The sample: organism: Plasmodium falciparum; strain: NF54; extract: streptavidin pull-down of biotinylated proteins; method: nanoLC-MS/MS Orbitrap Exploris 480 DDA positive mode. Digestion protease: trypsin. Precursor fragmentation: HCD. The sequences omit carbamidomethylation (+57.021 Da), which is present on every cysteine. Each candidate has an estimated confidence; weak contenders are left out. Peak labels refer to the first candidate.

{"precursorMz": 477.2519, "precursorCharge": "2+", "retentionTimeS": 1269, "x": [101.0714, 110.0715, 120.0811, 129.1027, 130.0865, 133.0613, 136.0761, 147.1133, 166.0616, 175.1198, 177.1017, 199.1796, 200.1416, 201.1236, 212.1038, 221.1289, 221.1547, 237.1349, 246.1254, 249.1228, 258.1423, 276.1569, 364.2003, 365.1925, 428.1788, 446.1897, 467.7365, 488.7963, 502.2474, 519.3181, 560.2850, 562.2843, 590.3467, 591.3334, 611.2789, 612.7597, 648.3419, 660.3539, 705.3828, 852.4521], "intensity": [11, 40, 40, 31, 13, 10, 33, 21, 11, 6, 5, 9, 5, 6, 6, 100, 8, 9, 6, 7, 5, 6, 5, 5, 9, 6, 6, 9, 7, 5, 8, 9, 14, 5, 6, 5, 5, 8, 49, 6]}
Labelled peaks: 147.11 y1 +K, 519.32 y5, 590.35 y6 +A, 705.38 y7 +D, 852.45 y8 +F, 249.12 b2 +TF, 129.10 y1-H2O, 130.09 y1-NH3, 221.13 a2, 120.08 Imm-F
Ranking:
- TFDASATIK (prob. 0.99)
Modified residues: none
Monoisotopic mass: 952.4866 Da
Intensity explained: 51%
Backbone bonds with an ion: 5 of 8
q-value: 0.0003
Neutral mass: 952.489 Da